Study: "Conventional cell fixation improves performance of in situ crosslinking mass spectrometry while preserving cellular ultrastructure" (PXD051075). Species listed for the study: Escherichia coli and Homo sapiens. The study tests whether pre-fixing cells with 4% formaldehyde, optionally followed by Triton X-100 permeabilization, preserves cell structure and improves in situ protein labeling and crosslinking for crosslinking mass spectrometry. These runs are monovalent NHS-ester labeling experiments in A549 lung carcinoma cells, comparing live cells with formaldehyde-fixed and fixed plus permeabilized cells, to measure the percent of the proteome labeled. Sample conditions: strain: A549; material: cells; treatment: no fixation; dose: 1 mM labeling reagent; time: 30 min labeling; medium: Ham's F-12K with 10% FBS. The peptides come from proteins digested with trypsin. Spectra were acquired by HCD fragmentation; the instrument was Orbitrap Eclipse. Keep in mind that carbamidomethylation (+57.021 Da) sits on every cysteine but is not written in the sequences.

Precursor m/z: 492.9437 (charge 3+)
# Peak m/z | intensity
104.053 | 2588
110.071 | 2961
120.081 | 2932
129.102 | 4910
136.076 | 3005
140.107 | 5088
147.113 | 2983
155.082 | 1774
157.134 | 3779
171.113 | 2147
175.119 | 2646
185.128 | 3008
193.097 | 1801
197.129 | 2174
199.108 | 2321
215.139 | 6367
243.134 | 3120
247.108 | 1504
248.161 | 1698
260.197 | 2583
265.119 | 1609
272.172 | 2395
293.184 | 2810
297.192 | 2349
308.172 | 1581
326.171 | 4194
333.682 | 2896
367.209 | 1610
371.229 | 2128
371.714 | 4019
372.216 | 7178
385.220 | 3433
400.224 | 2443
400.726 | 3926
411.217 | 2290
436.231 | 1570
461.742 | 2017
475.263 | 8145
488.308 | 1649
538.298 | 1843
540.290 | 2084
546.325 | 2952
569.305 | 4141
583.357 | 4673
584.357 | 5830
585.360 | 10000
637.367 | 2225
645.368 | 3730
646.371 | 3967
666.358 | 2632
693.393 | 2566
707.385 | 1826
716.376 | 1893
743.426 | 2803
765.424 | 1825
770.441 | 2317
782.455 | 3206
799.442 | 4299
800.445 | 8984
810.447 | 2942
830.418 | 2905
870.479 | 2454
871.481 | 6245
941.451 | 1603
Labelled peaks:
147.113,y1 +K
260.197,y2 +L
488.308,y4 +VE
585.360,y5 +P
293.184,y5^2
770.441,y7 +NA
171.113,b2 +IG
308.172,b3 +H
436.231,b4 +Q
707.385,b6 +SK[Propionyl]
411.217,b7^2 +N
129.102,y1-H2O
371.229,y3-H2O
372.216,y3-NH3
326.171,PVE internal
110.071,immonium H
Hits:
* IGHQSK[Propionyl]NAPVELK	very likely, 90%
Modified residues: propionylation on K6
Formula: C65H109N19O20
Monoisotopic mass: 1475.8096 Da
Bonds covered: 9 of 12
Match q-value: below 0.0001
Protein: 26S proteasome non-ATPase regulatory subunit 5 (PSMD5, Q16401)